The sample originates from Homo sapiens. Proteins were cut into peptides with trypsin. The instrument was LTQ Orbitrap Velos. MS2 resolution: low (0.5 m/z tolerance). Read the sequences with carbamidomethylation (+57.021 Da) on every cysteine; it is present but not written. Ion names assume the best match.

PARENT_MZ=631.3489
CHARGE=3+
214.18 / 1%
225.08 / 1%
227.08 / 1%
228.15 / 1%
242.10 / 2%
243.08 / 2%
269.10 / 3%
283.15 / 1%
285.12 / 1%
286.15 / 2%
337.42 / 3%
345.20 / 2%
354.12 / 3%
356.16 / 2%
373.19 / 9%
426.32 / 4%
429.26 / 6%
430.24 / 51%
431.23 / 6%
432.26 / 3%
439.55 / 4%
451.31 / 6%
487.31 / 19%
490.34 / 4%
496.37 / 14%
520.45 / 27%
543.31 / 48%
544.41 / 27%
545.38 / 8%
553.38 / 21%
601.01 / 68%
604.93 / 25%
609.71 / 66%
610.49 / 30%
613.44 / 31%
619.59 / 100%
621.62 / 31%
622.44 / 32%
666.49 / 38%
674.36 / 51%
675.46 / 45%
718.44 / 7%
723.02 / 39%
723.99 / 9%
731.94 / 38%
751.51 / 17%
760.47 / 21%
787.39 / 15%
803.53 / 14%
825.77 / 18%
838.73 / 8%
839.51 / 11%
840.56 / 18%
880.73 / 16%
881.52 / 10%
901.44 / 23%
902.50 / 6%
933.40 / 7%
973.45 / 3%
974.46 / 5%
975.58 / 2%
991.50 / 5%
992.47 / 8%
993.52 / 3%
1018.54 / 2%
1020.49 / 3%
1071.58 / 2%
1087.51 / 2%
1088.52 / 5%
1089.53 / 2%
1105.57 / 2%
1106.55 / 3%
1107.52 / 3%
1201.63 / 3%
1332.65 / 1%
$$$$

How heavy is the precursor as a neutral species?
Mass (neutral) 1891.025 Da, computed as (m/z − 1.00728) × 3.

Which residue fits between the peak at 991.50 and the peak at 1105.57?
The gap equals 114.07 and corresponds to asparagine (N), which has a residue mass of 114.04.

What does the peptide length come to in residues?
It has 18 residues.

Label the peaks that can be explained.
a2 = 214.18, b2 = 242.10, y2-NH3 = 269.10, y2 = 286.15, y3-NH3 = 356.16, y3 = 373.19, y4 = 430.24, y4 13C = 431.23, y8^2 = 451.31, b10-H2O^2 = 487.31, b10^2 = 496.37, y5 = 543.31, b11^2 = 553.38, b12-H2O^2 = 601.01, b12^2 = 609.71, b13-H2O^2 = 666.49, y6 = 674.36, b14-H2O^2 = 723.02, b14^2 = 731.94, b15-H2O^2 = 751.51, b15^2 = 760.47, y7 = 787.39, b8-H2O = 803.53, y16^2 = 825.77, y8 = 901.44, y8 13C = 902.50, b10-H2O = 973.45, b10 = 991.50, y10 = 1071.58, b11-H2O = 1087.51, b11 = 1105.57, b12-NH3 = 1201.63

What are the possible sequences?
QISR(+10.01)PSAAGINLMIGSTR(+10.01) - 99%

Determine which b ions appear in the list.
b2, b10, b11, b12, b14 and b15.